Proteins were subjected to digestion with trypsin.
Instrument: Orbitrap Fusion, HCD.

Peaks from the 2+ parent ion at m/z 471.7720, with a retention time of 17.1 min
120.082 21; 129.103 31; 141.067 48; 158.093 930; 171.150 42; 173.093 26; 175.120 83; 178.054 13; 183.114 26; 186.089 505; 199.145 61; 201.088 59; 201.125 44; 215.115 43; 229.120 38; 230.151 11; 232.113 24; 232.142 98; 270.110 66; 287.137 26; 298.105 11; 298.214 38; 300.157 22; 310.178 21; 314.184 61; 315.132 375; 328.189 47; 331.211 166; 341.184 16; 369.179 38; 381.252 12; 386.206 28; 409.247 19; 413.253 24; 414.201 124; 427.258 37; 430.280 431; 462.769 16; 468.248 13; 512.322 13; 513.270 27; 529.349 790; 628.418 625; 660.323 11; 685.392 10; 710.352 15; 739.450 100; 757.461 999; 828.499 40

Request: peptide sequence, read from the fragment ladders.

The precursor m/z of 471.7720 at charge 2+ translates to a neutral mass of 941.529 Da.

y series, read from the C-terminus, starting from water plus a proton (19.018):
y1 175.120: +156.102 = R
y2 232.142: +57.022 = G
y3 331.211: +99.069 = V
y4 430.280: +99.069 = V
y5 529.349: +99.069 = V
y6 628.418: +99.069 = V
y7 757.461: +129.043 = E
y8 828.499: +71.038 = A
End of the y ladder to MH+: 114.04 = G with the terminal +57.02

Start at 1.007 (a proton) and follow the b series from the N-terminus:
b2 186.089: +185.082 = tentatively A + N, or G + Q, order unknown
b3 315.132: +129.043 = E
b4 414.201: +99.069 = V
b5 513.270: +99.069 = V

[Carbamidomethyl]-GAEVVVVGR matches; calculated mass 941.529 Da.

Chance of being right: 0.85
Labelled peaks: y(7) (757.461), a(2) (158.093), y(5) (529.349), y(6) (628.418), b(2) (186.089), y(4) (430.280), b(3) (315.132), y(3) (331.211), b(4) (414.201), y(7)-H2O (739.450), y(2) (232.142), y(1) (175.120), y(3)-NH3 (314.184), VV internal (199.145), AE internal (201.088), EVV internal (328.189), EV-CO internal (201.125), y(2)-NH3 (215.115), VV-CO internal (171.150), y(8) (828.499), EV internal (229.120), VVV internal (298.214), EVVV internal (427.258), a(4) (386.206), b(5) (513.270), a(3) (287.137), AE-CO internal (173.093), y(4)-NH3 (413.253), AEV internal (300.157), EVV-H2O internal (310.178), precursor-H2O²⁺ (462.769), y(5)-NH3 (512.322)